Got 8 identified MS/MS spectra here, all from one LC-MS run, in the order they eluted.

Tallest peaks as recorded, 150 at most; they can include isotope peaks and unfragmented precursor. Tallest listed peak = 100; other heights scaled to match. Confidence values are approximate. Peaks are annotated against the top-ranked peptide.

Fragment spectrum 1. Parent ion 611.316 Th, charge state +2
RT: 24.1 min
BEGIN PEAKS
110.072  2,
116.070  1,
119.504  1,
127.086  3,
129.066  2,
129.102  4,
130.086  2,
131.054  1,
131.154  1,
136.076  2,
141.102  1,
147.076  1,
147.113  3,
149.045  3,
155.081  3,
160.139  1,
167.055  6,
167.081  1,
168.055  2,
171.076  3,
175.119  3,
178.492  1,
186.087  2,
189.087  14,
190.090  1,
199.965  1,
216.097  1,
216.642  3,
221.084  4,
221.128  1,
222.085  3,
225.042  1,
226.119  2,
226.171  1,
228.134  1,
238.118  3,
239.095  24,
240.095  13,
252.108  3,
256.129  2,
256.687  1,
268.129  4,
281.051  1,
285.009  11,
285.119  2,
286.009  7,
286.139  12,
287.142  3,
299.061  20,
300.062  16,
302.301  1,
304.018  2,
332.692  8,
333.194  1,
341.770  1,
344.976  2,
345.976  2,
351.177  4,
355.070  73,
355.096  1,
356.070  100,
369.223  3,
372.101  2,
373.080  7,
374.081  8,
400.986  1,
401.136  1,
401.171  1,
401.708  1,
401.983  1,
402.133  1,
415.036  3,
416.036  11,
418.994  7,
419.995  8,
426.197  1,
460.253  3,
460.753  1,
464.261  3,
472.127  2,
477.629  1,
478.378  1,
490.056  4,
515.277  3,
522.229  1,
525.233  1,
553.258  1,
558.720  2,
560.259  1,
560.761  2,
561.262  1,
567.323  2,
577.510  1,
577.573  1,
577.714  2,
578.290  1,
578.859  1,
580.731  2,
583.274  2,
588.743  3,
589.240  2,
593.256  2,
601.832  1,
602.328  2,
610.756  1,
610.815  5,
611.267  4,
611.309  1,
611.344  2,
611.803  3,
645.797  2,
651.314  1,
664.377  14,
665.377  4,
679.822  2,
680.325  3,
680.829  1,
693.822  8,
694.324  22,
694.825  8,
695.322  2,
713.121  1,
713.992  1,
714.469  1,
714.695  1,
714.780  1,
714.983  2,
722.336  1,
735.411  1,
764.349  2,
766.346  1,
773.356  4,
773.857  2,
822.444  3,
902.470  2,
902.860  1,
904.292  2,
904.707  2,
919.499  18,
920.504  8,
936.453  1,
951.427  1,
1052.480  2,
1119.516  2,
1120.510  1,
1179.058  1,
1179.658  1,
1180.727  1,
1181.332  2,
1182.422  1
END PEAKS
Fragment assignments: 147.076 [a2], 175.119 [y1], 285.119 [b3-H2O], 332.692 [y6++], 333.194 [y6++ M+1], 369.223 [y3], 460.253 [y9++], 460.753 [y9++ M+1], 515.277 [y10-H2O++], 567.323 [y5], 611.309 [prec++], 664.377 [y6], 665.377 [y6 M+1], 735.411 [y7], 822.444 [y8], 902.470 [y9-NH3], 919.499 [y9], 920.504 [y9 M+1]
Rank 1: SSQPSAPPTPPR 90%
Mods: none | Source protein: Vesicular-fusion protein SEC18 (A0A0F7SI54) | Protein positions: 7-18

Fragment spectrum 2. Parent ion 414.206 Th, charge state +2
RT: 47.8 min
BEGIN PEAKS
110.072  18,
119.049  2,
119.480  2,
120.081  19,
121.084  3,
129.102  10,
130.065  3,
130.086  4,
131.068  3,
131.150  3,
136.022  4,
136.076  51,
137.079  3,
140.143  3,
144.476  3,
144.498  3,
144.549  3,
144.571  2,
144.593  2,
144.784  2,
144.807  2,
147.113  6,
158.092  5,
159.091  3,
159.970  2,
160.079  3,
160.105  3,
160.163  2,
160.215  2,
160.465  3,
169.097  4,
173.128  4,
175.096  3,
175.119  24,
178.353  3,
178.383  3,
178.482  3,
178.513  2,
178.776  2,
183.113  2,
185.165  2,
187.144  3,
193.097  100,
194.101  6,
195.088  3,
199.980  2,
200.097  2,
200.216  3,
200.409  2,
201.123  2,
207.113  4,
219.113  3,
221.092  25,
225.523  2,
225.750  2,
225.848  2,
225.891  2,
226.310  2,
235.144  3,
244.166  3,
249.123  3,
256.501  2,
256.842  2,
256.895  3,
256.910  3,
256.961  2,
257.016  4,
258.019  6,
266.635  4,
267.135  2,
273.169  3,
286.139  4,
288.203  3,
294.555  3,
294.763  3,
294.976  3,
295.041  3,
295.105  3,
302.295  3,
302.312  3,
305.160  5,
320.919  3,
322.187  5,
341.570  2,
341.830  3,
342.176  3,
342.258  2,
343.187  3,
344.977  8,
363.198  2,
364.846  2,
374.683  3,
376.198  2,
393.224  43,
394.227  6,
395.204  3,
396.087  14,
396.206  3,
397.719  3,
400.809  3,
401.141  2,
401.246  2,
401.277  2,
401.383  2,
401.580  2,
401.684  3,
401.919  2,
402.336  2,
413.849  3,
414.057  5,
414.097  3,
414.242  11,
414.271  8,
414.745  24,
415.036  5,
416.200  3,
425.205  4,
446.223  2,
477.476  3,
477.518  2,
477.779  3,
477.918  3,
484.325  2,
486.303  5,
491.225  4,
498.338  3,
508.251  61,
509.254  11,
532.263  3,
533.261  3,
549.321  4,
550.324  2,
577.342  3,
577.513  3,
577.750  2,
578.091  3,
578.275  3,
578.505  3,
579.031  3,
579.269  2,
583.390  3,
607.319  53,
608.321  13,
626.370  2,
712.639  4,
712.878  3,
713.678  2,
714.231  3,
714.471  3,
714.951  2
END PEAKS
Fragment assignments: 120.081 [F immonium], 121.084 [F immonium M+1], 136.076 [Y immonium], 137.079 [Y immonium M+1], 158.092 [y1-NH3], 175.119 [y1], 193.097 [a2], 194.101 [a2 M+1], 219.113 [internal AF], 221.092 [b2], 286.139 [internal VDA], 305.160 [y2-NH3], 322.187 [y2], 376.198 [y3-NH3], 393.224 [y3], 394.227 [y3 M+1], 491.225 [y4-NH3], 508.251 [y4], 509.254 [y4 M+1], 607.319 [y5], 608.321 [y5 M+1]
Rank 1: GYVDAFR 99%
Mods: none | Source protein: Aspartate--tRNA ligase, cytoplasmic (A0A0F7SGA7) | Protein positions: 516-522

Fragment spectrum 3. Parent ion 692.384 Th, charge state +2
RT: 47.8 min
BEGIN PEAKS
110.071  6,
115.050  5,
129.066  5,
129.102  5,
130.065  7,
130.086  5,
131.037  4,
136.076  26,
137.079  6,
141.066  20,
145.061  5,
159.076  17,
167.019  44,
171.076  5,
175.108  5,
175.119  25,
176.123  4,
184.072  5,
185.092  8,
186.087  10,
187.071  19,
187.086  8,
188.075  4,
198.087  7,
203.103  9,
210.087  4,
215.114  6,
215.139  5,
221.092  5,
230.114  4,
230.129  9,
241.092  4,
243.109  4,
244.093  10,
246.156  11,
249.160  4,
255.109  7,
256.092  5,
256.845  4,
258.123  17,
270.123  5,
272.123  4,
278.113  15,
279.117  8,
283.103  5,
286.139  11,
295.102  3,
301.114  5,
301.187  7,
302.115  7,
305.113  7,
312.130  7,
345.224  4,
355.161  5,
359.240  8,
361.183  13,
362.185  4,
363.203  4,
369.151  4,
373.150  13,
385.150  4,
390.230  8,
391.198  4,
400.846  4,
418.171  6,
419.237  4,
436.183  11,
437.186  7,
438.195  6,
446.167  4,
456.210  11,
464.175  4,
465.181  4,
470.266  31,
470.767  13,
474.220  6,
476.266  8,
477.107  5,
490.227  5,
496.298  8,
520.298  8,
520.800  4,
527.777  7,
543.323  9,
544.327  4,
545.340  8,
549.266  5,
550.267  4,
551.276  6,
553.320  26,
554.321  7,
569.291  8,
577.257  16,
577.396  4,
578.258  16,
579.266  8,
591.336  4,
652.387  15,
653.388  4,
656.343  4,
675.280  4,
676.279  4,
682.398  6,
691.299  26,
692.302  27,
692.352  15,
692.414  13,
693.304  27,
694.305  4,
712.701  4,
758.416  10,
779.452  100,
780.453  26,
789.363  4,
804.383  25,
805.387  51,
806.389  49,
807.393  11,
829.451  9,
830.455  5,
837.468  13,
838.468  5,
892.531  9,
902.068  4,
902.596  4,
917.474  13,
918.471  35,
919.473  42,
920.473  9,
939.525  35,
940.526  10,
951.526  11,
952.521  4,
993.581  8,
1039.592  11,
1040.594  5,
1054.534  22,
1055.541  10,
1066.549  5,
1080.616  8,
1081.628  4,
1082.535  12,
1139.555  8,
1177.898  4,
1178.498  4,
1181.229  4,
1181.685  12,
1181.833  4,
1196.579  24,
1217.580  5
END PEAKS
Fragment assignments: 110.071 [H immonium], 175.108 [a2], 175.119 [y1], 176.123 [y1 M+1], 185.092 [b2-H2O], 203.103 [b2], 215.114 [y2-NH3], 286.139 [b3-H2O], 345.224 [y3], 390.230 [y7++], 474.220 [b5-H2O], 545.340 [y5], 591.336 [y11++], 682.398 [y6], 779.452 [y7], 780.453 [y7 M+1], 892.531 [y8], 993.581 [y9], 1080.616 [y10], 1081.628 [y10 M+1]
Rank 1: TTTSTIPHSIIGR 99%
Mods: none | Source protein: Mitochondrial distribution and morphology protein 12 (MDM12, A0A0F7SKF0) | Protein positions: 180-192
Probable second peptide in the scan: GEGGYLLNSEGER, charge 2, m/z 690.82; its peaks: 187.071 [b2], 244.093 [b3], 301.114 [b4], 361.183 [y3], 464.175 [b5], 490.227 [y4], 577.257 [b6], 691.299 [y6], 804.383 [b8], 917.474 [y8]

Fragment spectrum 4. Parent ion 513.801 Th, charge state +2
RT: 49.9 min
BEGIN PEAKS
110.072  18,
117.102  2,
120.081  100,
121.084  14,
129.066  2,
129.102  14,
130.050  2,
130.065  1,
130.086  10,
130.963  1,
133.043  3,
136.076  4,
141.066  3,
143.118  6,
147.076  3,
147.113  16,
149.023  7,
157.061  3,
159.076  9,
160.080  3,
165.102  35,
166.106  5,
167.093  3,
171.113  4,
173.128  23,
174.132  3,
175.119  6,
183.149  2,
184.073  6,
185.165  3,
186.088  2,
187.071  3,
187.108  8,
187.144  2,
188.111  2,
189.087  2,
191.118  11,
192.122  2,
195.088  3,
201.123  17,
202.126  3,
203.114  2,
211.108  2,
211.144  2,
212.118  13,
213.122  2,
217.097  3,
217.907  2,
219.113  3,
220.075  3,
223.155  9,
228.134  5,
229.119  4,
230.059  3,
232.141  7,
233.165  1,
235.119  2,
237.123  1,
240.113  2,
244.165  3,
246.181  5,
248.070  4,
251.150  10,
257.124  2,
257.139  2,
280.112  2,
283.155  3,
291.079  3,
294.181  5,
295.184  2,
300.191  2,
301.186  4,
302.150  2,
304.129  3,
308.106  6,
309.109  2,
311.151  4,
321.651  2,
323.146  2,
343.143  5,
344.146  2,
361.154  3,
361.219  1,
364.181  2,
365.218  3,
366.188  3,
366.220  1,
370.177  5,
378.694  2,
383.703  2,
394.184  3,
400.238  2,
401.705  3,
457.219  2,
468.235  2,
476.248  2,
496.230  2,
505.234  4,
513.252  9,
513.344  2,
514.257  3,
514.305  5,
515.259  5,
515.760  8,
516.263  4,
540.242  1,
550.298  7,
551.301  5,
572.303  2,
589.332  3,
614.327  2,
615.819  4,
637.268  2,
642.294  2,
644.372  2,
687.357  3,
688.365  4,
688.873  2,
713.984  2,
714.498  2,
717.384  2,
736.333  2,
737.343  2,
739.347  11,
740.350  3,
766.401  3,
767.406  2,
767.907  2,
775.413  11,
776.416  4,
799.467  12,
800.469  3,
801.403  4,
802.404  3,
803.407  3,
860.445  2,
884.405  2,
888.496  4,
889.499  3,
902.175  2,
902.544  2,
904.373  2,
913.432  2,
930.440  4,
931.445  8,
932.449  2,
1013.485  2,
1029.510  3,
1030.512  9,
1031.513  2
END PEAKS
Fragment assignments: 175.119 [y1], 211.108 [b2-NH3], 228.134 [b2], 361.219 [y3], 400.238 [y7++], 476.248 [y4], 572.303 [y5-NH3], 589.332 [y5], 799.467 [y7], 800.469 [y7 M+1]
Rank 1: VQPIIDSVR 90%
Mods: none | Source protein: Histidine biosynthesis trifunctional protein (A0A0F7SME1) | Protein positions: 457-465

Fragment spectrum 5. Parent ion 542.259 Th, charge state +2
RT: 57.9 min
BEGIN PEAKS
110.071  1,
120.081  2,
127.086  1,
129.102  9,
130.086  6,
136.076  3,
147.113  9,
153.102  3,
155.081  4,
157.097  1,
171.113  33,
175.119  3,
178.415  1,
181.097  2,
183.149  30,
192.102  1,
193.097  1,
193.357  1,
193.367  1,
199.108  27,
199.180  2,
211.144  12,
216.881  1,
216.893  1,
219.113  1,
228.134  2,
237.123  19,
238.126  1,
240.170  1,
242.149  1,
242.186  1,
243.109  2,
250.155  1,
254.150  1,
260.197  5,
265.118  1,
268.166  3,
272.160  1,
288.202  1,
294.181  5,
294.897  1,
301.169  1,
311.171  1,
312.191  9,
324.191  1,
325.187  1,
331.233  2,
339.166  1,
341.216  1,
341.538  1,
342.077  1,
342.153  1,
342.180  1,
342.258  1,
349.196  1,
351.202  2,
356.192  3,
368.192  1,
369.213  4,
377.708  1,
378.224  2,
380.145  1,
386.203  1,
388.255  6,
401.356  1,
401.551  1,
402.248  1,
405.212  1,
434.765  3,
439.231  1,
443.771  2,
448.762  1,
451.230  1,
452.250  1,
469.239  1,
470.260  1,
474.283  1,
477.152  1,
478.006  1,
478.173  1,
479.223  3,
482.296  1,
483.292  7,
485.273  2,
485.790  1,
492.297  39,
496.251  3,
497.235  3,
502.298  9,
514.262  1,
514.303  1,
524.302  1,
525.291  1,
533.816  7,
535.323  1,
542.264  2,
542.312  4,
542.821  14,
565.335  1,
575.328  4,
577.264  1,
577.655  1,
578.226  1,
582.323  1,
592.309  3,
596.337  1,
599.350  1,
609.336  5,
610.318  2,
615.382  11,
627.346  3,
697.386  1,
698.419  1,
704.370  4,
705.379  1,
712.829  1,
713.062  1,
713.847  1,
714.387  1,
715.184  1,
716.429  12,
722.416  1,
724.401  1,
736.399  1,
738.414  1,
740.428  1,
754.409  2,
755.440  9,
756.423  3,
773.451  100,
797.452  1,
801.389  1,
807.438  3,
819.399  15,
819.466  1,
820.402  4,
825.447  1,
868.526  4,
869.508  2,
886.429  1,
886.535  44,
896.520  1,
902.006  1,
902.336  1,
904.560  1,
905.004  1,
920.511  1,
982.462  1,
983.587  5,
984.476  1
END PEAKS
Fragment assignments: 136.076 [Y immonium], 175.119 [y1], 237.123 [a2], 238.126 [a2 M+1], 265.118 [b2], 288.202 [y2], 380.145 [b3], 474.283 [y3], 575.328 [y4], 704.370 [y5], 705.379 [y5 M+1], 801.389 [y6-H2O], 819.399 [y6], 820.402 [y6 M+1], 982.462 [y7]
Rank 1: TYDETWIR 90%
Mods: none | Source protein: Uncharacterized conserved protein with similarity to phosphopantothenoylcysteine synthetase/decarboxylase (A0A0F7SQ06) | Protein positions: 321-328
Probable second peptide in the scan: TPIGTLNGALK, charge 2, m/z 542.82; its peaks: 147.113 [y1], 199.108 [b2], 260.197 [y2], 312.191 [b3], 331.233 [y3], 369.213 [b4], 388.255 [y4], 470.260 [b5], 502.298 [y5], 615.382 [y6], 697.386 [b7], 716.429 [y7], 754.409 [b8], 773.451 [y8], 825.447 [b9], 886.535 [y9], 983.587 [y10]

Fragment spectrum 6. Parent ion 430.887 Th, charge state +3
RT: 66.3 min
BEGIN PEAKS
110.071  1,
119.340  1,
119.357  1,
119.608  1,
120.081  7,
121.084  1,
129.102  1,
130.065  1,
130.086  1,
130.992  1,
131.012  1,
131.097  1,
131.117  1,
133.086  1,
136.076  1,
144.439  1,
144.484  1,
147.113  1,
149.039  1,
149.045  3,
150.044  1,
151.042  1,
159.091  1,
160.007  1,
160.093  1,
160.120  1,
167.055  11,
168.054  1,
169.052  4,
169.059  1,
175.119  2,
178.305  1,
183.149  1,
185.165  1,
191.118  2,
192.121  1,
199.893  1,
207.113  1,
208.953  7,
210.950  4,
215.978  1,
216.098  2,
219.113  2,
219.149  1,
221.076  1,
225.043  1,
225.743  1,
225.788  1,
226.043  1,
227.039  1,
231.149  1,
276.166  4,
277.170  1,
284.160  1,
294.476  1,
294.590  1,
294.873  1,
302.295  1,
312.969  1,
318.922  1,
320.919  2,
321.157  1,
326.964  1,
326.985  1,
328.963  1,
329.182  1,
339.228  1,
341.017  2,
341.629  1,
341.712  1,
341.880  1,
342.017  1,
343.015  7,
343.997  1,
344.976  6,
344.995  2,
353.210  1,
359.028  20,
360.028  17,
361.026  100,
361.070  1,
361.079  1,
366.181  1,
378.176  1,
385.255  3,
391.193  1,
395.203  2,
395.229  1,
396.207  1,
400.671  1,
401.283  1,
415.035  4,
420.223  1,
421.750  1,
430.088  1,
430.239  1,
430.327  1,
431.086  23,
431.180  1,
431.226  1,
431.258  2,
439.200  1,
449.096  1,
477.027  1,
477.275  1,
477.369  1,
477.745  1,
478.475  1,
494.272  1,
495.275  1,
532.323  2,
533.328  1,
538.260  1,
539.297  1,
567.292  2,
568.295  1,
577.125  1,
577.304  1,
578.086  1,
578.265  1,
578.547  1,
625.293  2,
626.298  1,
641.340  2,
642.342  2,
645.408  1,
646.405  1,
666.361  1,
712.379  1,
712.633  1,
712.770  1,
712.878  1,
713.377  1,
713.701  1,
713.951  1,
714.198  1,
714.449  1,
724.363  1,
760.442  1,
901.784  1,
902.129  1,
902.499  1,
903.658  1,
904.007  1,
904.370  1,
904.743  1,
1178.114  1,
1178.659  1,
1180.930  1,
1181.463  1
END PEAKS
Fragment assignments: 120.081 [F immonium], 121.084 [F immonium M+1], 136.076 [Y immonium], 175.119 [y1], 276.166 [y2], 277.170 [y2 M+1], 391.193 [y3], 420.223 [b4], 538.260 [y4], 539.297 [a5], 567.292 [b5], 568.295 [b5 M+1], 625.293 [y5], 626.298 [y5 M+1], 666.361 [b6], 724.363 [y6]
Rank 1: KGYAFVSFDTR 90%
Mods: none | Source protein: Eukaryotic translation initiation factor 3 subunit G (TIF35, A0A0F7SGP7) | Protein positions: 255-265
Probable second peptide in the scan: FAFVGYR, charge 2, m/z 430.23; its peaks: 219.113 [b2], 366.181 [b3], 395.203 [y3], 494.272 [y4], 641.340 [y5], 712.379 [y6]

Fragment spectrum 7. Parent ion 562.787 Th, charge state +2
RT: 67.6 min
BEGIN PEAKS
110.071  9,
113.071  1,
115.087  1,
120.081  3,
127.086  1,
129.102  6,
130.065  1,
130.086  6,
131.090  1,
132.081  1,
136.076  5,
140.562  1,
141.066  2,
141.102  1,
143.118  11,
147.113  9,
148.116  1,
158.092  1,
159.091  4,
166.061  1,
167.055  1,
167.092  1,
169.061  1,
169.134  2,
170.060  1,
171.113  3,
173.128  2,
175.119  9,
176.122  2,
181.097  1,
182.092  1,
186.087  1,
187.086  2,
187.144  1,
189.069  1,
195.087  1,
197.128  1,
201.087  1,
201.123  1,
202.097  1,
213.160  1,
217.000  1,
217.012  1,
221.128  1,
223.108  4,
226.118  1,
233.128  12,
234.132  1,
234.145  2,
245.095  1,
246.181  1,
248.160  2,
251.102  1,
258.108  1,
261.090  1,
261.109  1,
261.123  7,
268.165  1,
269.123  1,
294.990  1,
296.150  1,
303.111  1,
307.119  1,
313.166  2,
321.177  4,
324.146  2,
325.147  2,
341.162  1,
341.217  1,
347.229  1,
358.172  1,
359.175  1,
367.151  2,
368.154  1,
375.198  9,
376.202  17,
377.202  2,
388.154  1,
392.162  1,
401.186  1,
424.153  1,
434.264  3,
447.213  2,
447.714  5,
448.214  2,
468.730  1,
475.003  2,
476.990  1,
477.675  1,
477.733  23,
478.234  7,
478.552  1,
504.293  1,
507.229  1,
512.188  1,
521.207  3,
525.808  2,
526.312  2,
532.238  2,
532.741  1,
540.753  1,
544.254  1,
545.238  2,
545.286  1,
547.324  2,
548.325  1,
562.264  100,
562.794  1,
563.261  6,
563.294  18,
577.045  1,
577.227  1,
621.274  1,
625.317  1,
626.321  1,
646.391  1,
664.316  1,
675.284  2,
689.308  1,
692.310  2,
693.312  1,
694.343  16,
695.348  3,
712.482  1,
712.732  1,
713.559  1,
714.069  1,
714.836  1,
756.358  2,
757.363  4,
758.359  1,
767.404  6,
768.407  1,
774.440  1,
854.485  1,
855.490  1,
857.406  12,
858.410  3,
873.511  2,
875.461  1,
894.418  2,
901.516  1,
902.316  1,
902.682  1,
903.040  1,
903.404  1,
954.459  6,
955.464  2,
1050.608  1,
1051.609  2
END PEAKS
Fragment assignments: 129.102 [y1-H2O], 130.086 [y1-NH3], 131.090 [y1-NH3 M+1], 136.076 [Y immonium], 143.118 [a2], 147.113 [y1], 148.116 [y1 M+1], 171.113 [b2], 234.145 [y2], 268.165 [b3], 321.177 [y3], 392.162 [internal PYM], 424.153 [internal YME], 434.264 [y4], 468.730 [y8-H2O++], 477.733 [y8++], 478.234 [y8++ M+1], 521.207 [internal PYME], 544.254 [b5-H2O], 694.343 [y6], 695.348 [y6 M+1], 857.406 [y7], 858.410 [y7 M+1], 954.459 [y8], 955.464 [y8 M+1]
Rank 1: GLPYMEISSK 99%
Mods: none | Source protein: GSP1 (GSP1, A0A0F7SFB6) | Protein positions: 143-152

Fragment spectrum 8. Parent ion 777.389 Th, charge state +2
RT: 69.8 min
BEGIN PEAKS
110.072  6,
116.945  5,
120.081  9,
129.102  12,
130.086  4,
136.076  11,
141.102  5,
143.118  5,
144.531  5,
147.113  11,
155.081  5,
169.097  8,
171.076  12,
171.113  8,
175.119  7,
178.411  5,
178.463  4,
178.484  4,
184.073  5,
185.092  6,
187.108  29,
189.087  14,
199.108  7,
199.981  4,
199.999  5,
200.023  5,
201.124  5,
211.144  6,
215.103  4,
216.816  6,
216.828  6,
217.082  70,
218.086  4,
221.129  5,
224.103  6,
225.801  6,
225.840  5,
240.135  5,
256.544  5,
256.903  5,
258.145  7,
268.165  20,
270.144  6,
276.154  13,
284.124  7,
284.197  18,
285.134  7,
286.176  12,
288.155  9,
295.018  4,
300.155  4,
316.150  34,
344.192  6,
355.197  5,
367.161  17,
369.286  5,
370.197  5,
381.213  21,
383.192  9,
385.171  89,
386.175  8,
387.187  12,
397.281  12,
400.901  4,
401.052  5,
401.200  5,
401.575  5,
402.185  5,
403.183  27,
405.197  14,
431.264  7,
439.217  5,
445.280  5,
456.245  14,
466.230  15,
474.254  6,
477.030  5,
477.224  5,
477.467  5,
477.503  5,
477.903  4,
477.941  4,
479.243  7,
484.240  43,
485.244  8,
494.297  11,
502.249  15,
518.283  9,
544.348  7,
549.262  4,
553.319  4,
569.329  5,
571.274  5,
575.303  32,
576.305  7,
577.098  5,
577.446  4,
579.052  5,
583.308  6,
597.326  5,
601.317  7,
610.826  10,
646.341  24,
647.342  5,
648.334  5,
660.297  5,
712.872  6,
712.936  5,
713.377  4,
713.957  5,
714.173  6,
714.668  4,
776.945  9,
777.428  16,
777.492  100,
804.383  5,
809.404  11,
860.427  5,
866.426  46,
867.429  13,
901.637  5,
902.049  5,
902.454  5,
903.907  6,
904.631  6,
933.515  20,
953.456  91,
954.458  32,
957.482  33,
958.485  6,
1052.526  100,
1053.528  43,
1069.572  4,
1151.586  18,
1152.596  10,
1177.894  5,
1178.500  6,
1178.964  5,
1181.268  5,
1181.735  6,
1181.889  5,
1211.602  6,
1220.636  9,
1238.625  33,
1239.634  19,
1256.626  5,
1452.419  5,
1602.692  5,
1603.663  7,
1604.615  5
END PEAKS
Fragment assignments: 129.102 [y1-H2O], 130.086 [y1-NH3], 136.076 [Y immonium], 143.118 [internal GL-CO], 147.113 [y1], 169.097 [internal VS-H2O], 171.113 [internal GL], 187.108 [internal VS], 189.087 [a2], 215.103 [internal DV], 217.082 [b2], 218.086 [b2 M+1], 258.145 [y2-H2O], 268.165 [internal VSV-H2O], 276.154 [y2], 286.176 [internal VSV], 288.155 [a3], 300.155 [internal GLE], 316.150 [b3], 385.171 [b4-H2O], 386.175 [b4-H2O M+1], 387.187 [y3-H2O], 401.200 [internal DVSV], 403.183 [b4], 405.197 [y3], 474.254 [a5], 484.240 [b5-H2O], 485.244 [b5-H2O M+1], 502.249 [b5], 518.283 [y4], 575.303 [y5], 576.305 [y5 M+1], 583.308 [b6-H2O], 601.317 [b6], 646.341 [y6], 647.342 [y6 M+1], 809.404 [y7], 866.426 [y8], 867.429 [y8 M+1], 953.456 [y9], 954.458 [y9 M+1], 1052.526 [y10], 1053.528 [y10 M+1], 1151.586 [y11], 1152.596 [y11 M+1], 1238.625 [y12], 1239.634 [y12 M+1]
Rank 1: TDVSVVSGYAGLEEK 99%
Mods: none | Source protein: Heat shock protein (A0A0F7SR66) | Protein positions: 546-560

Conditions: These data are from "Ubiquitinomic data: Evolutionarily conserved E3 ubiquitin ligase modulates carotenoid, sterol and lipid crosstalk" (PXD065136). In terms of species, the sample is from Phaffia rhodozyma. Sample conditions: strain: CBS 6938; material: cells; time: 12 h culture; extract: K-ε-GG ubiquitin remnant peptide enrichment. The protein sample was treated with trypsin for digestion. How were the spectra acquired? On Q Exactive HF-X, using HCD.